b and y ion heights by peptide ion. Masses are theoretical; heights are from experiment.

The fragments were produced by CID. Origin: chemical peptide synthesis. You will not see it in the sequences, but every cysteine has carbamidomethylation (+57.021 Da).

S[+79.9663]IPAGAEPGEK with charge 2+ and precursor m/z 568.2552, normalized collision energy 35
281.090 6 b2
428.214 100 y9++
430.230 8 y4
449.180 3 b4
559.272 17 y5
630.309 2 y6
687.331 5 y7
706.281 3 b7
758.368 1 y8
855.421 26 y9

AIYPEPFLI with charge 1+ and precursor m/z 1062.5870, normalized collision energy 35
489.307 34 y4
574.287 5 b5
715.403 100 y6
818.408 16 b7
878.466 41 y7
931.492 49 b8

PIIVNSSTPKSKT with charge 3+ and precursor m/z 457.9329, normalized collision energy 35
211.144 22 b2
280.674 6 y5++
324.228 8 b3
331.198 2 y6++
335.193 2 y3
374.714 2 y7++
418.230 14 y8++
423.297 6 b4
475.251 11 y9++
519.303 2 b10++
524.785 27 y10++
537.340 3 b5
560.340 17 y5
562.819 10 b11++
581.327 100 y11++
624.372 2 b6
626.867 7 b12++
637.869 13 y12++
661.388 4 y6
748.420 3 y7
835.452 2 y8
949.495 5 y9